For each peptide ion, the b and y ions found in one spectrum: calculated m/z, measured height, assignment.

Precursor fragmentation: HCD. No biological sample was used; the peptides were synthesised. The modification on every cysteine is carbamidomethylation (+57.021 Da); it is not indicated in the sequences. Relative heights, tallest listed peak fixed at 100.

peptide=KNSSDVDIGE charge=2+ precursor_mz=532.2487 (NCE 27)
[148.060, 39] (y1),
[205.082, 100] (y2),
[243.145, 2] (b2),
[316.156, 1] (b6++),
[318.166, 11] (y3),
[330.177, 1] (b3),
[373.669, 6] (b7++),
[417.209, 1] (b4),
[430.211, 3] (b8++),
[433.193, 4] (y4),
[458.722, 3] (b9++),
[532.236, 6] (b5),
[631.305, 14] (b6),
[746.332, 67] (b7),
[859.416, 59] (b8),
[916.437, 17] (b9)

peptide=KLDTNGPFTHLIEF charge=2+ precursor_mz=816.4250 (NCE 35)
[166.086, 12] (y1),
[242.186, 9] (b2),
[295.129, 4] (y2),
[357.213, 15] (b3),
[408.213, 2] (y3),
[437.227, 2] (b8++),
[458.261, 4] (b4),
[487.751, 6] (b9++),
[556.280, 100] (b10++),
[572.304, 5] (b5),
[612.822, 36] (b11++),
[629.325, 8] (b6),
[658.356, 8] (y5),
[669.364, 10] (b12++),
[733.886, 10] (b13++),
[759.404, 3] (y6),
[873.446, 15] (b8),
[974.494, 63] (b9),
[1003.525, 3] (y8),
[1060.546, 3] (y9),
[1111.553, 20] (b10),
[1174.589, 2] (y10),
[1224.637, 8] (b11),
[1275.637, 2] (y11),
[1390.664, 2] (y12)

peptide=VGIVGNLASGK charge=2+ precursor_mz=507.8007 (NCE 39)
[147.113, 10] (y1),
[157.097, 28] (b2),
[204.134, 22] (y2),
[270.181, 40] (b3),
[291.166, 72] (y3),
[362.203, 56] (y4),
[475.287, 23] (y5),
[589.330, 12] (y6),
[646.352, 100] (y7),
[745.420, 78] (y8),
[858.504, 5] (y9),
[915.526, 27] (y10)